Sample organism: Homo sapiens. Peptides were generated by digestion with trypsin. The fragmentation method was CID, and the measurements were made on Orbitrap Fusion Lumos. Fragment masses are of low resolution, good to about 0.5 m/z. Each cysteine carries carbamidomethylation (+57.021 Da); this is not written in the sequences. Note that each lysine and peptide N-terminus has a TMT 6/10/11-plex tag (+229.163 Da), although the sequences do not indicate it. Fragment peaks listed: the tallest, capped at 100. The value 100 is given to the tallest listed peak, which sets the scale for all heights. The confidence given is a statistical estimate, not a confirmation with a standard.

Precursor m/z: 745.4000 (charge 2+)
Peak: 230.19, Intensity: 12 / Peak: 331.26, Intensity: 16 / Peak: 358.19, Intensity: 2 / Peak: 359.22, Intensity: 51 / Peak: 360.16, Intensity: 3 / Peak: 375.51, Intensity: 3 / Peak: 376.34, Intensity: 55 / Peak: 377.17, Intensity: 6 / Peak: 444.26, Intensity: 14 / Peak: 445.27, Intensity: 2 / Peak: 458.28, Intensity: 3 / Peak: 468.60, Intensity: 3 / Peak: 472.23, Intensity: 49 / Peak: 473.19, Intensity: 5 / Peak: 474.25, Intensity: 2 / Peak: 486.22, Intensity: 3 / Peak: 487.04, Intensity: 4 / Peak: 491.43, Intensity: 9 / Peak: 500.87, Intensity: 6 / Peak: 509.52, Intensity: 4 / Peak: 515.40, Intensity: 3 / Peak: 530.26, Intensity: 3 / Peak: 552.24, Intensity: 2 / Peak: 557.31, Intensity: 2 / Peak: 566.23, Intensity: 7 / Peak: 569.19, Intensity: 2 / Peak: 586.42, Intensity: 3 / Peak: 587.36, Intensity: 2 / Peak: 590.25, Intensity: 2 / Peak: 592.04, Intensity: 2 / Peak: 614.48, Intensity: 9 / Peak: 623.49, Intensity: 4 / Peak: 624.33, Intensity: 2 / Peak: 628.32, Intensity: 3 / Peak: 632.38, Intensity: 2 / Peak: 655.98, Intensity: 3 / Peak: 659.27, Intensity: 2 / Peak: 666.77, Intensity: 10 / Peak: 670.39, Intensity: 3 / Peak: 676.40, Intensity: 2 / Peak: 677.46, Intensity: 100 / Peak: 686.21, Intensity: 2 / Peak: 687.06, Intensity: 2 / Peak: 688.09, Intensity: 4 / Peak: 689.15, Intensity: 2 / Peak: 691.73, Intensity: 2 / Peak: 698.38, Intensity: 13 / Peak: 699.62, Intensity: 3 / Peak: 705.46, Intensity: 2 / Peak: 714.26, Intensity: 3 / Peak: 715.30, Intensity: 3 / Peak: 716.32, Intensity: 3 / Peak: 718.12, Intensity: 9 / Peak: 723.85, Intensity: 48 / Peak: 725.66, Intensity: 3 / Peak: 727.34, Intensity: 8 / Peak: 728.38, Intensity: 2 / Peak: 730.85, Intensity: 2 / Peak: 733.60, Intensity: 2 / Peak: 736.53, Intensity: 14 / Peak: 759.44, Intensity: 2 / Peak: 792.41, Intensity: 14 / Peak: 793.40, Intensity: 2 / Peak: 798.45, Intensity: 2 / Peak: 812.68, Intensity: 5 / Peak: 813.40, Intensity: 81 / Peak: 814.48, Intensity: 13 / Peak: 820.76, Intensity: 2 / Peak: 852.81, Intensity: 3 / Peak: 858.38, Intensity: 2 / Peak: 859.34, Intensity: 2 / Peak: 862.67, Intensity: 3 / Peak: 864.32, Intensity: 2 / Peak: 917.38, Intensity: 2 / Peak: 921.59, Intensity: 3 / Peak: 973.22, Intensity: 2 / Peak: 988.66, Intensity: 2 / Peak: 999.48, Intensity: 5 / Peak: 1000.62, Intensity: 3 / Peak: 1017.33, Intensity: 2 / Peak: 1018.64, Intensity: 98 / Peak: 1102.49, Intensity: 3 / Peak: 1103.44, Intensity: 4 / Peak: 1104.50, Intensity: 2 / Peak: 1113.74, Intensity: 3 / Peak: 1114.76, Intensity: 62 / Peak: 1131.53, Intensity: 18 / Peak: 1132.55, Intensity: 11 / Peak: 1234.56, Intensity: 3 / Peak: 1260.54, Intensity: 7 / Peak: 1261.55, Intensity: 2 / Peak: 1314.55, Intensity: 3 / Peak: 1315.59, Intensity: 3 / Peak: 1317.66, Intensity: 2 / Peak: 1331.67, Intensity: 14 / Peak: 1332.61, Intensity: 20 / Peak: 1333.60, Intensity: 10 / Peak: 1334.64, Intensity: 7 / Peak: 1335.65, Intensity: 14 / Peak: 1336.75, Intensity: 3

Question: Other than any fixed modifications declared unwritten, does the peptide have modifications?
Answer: No modification to report.

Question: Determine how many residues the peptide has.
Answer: The peptide has 8 residues.

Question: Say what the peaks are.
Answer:
376.34 → y1
491.43 → y2
677.46 → y3
792.41 → y4
921.59 → y5
1018.64 → y6
1131.53 → y7
359.22 → b1
472.23 → b2
698.38 → b4
813.40 → b5
999.48 → b6
1114.76 → b7
358.19 → y1-H2O
331.26 → a1
444.26 → a2
670.39 → a4
736.53 → p-H2O++
360.16 → b1 isotope
377.17 → y1 isotope
473.19 → b2 isotope
793.40 → y4 isotope
814.48 → b5 isotope
1132.55 → y7 isotope

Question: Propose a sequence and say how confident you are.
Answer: ELPEDWDK
Match probability: 99%

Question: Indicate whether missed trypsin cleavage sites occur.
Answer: There are none.

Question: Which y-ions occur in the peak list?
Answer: y1, y2, y3, y4, y5, y6 and y7.

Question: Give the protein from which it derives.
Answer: Protein disulfide-isomerase (P4HB, P07237), residues 359 to 366.